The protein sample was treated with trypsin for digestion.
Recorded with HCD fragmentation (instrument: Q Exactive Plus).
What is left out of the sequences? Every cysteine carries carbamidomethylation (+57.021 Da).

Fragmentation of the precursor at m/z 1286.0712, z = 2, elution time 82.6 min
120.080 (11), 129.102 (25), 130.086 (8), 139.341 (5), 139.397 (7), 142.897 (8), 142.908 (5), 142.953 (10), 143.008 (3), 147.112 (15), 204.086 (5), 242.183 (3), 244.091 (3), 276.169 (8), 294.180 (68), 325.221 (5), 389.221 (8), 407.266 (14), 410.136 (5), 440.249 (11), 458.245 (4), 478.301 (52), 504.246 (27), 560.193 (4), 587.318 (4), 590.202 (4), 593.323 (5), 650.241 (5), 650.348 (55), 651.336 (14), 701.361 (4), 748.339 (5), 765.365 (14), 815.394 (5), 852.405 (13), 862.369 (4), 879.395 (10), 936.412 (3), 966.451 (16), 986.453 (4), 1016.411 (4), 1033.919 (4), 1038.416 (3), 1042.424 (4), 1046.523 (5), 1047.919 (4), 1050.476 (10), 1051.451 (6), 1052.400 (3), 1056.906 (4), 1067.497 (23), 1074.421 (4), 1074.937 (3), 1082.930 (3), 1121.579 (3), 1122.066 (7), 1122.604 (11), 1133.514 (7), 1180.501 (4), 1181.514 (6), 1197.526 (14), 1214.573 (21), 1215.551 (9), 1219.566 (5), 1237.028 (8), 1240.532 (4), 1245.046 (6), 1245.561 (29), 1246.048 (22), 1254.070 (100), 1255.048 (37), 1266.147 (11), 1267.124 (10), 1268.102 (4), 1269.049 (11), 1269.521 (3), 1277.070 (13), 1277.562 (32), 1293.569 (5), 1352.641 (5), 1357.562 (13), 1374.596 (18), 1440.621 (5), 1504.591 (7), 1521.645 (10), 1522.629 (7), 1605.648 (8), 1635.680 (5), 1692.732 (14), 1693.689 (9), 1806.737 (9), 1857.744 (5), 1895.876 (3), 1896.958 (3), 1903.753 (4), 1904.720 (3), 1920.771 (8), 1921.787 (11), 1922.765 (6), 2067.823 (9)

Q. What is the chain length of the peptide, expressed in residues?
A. The peptide is 22 residues long.

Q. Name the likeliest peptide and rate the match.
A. KLM[Oxidation]DFNNGNFCFTNSDGDAIFK
Conf.: 99%

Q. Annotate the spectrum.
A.
ion	m/z
imm(F)	120.080
y1-H2O	129.102
y1-NH3	130.086
y1	147.112
b2	242.183
int(GDA)	244.091
y2-H2O	276.169
y2	294.180
b3-CH4SO	325.221
b3	389.221
y3	407.266
int(M[Oxidation]DF)	410.136
b4-CH4SO	440.249
y4	478.301
b4	504.246
b5-CH4SO	587.318
y5	593.323
y6	650.348
b6-CH4SO	701.361
b6-NH3	748.339
b6	765.365
y8	852.405
b7-NH3	862.369
b7	879.395
b8	936.412
y9	966.451
b18-H2O(2+)	1038.416
b9	1050.476
y10	1067.497
b19-NH3(2+)	1074.421
b19(2+)	1082.930
b10-NH3	1180.501
b10-NH3 iso1	1181.514
b10	1197.526
y11	1214.573
p-CH4SO(2+)	1254.070
p-H2O(2+)	1277.070
p-NH3(2+)	1277.562
b11-CH4SO	1293.569
b11	1357.562
y12	1374.596
y13	1521.645
y14	1635.680
y15	1692.732
b15	1806.737
b16-H2O	1903.753
b16-NH3	1904.720
b16	1921.787

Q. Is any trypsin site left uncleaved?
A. The sequence shows 1: after K1.

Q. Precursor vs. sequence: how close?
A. Compared with the calculated m/z (1286.0676), the error amounts to +2.8 ppm.